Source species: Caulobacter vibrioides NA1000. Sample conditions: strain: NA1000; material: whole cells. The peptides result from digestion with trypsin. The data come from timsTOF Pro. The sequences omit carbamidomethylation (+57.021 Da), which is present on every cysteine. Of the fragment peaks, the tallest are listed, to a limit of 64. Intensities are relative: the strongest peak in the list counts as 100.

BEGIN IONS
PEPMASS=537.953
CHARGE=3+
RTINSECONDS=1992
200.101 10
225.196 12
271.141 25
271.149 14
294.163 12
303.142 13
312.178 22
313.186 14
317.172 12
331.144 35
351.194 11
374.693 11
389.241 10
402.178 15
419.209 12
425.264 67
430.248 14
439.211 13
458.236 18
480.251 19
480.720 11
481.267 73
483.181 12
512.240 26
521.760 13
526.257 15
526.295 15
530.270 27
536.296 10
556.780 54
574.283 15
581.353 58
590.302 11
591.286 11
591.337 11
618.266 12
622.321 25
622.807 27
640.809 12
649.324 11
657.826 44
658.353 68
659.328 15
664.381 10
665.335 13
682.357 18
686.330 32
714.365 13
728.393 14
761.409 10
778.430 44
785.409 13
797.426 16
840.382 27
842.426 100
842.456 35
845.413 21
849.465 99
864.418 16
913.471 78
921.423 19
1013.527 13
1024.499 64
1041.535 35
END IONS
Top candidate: LAIAMAQAGGM[+15.9949]GVLHR
Match probability: 99%
Runners-up: n/a
PTMs: oxidation on M11 | Chemical formula: C68H118N22O19S2 | Theoretical neutral mass: 1610.8385 Da | Intensity explained: 48% | Protein: Inosine-5'-monophosphate dehydrogenase (guaB, A0A0H3C768) | Residues: 55-70 | Protein's organism: Caulobacter vibrioides | Order taken from the database: L1-A2, A4-M5, G12-V13, H15-R16
Peak identities: 271.141: AQA internal | 312.178: y2 | 331.144: MAQ internal | 425.264: y3 | 556.780: y11++ | 581.353: y5 | 657.826: y13++ | 682.357: b7-NH3 | 714.365: y14++ | 728.393: y6 | 778.430: y8-CH4SO | 785.409: y7 | 842.426: y8 | 849.465: y9-CH4SO | 913.471: y9 | 1024.499: y10-NH3 | 1041.535: y10